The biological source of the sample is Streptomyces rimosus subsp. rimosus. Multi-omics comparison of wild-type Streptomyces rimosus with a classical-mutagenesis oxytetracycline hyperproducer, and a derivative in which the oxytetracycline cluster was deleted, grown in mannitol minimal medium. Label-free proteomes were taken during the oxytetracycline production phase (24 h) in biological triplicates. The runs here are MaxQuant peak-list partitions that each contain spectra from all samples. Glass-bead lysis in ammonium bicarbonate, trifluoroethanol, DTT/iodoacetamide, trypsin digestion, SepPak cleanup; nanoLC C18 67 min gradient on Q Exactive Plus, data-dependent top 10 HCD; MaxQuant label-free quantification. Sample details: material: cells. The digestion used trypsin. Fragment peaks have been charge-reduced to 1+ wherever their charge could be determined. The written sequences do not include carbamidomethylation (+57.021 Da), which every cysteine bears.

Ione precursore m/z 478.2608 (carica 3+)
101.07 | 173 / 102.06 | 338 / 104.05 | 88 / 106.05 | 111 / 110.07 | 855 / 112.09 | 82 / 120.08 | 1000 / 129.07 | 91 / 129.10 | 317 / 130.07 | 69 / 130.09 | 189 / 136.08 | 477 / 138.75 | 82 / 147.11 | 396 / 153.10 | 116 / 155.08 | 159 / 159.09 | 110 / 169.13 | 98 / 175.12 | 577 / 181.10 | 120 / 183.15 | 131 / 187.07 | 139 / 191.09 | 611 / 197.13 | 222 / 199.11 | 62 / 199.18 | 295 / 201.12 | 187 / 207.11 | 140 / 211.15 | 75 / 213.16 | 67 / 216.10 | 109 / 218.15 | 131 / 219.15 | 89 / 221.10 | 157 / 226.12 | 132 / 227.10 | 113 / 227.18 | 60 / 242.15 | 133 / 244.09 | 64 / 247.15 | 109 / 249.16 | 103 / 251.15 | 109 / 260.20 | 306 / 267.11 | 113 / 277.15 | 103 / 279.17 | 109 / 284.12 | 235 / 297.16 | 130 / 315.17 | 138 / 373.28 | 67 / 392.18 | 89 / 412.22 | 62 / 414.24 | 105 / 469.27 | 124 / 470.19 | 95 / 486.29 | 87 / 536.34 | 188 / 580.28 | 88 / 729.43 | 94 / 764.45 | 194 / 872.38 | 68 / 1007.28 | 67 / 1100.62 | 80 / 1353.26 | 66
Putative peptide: QSVPEGADLYLLK - very high, 99%
PTMs: none
Molecular formula: C65H105N15O21
Precursor mass error: -0.3 ppm
Bond coverage: 8 of 12
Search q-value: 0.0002
Protein match: Multifunctional cyclase-dehydratase-3-O-methyl transferase TcmN (tcmN1, A0ABY3YTA2)
Protein's organism: Streptomyces rimosus
Order taken from the database: Q1-S2, E5-A7, D8-L9
Peaks accounted for:
* 101.07 = a1+
* 102.06 = immonium E
* 129.10 = y1-H2O+
* 130.09 = y1-NH3+
* 136.08 = immonium Y
* 147.11 = y1+
* 216.10 = b2+
* 244.09 = internal-GAD
* 260.20 = y2+
* 284.12 = internal-PEG
* 297.16 = b3-H2O+
* 315.17 = b3+
* 373.28 = y3+
* 392.18 = internal-DLY
* 412.22 = b4+
* 470.19 = internal-PEGAD
* 536.34 = y4+
* 580.28 = b6-H2O+
* 764.45 = y6+